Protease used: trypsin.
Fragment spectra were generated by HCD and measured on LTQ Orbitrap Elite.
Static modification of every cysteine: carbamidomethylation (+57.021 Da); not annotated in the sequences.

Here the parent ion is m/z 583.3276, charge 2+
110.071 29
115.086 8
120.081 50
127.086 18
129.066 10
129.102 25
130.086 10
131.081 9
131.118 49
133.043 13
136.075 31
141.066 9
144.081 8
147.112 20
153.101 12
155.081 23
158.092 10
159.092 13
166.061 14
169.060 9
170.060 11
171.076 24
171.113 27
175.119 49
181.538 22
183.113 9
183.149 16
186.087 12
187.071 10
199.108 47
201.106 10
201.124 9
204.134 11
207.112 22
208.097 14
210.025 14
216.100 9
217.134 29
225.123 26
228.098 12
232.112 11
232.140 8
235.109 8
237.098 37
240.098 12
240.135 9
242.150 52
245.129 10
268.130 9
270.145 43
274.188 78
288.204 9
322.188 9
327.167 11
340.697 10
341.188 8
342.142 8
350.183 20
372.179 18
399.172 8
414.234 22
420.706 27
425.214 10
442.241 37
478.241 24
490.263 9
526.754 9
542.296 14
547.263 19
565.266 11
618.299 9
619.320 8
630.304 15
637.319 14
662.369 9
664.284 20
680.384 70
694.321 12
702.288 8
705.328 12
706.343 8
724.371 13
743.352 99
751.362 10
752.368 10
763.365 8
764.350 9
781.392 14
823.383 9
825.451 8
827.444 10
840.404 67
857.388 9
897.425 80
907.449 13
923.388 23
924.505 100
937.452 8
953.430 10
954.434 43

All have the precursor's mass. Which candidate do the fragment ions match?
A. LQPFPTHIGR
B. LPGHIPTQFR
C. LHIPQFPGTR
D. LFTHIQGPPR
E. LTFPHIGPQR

(A)
The b and y ion matches total 8 for A, 2 for B, 1 for C, 1 for D and 1 for E.

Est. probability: 0.98
What each peak is: 110.071 [imm(H)]; 120.081 [imm(F)]; 158.092 [y1-NH3]; 175.119 [y1]; 225.123 [b2-NH3]; 232.140 [y2]; 242.150 [b2]; 340.697 [y6++]; 414.234 [y7++]; 662.369 [y6-H2O]; 680.384 [y6]; 827.444 [y7]; 924.505 [y8]